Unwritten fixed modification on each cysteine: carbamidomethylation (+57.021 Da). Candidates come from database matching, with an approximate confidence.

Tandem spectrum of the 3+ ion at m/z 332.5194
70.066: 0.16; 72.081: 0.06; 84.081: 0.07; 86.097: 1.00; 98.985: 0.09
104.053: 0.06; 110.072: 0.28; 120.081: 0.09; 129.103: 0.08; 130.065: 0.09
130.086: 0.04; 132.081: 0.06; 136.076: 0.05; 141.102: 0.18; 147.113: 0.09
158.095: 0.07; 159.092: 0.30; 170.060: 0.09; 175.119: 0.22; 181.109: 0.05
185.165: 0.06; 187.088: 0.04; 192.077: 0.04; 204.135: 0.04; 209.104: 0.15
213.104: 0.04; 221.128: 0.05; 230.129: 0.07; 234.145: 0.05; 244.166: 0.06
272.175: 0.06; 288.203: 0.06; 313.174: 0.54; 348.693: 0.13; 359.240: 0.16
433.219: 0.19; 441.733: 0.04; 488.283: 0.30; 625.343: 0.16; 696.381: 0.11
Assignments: none
Candidates: none found

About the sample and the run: The study covers Caenorhabditis elegans and Homo sapiens. The protease used was trypsin. Measured on Q Exactive HF (HCD).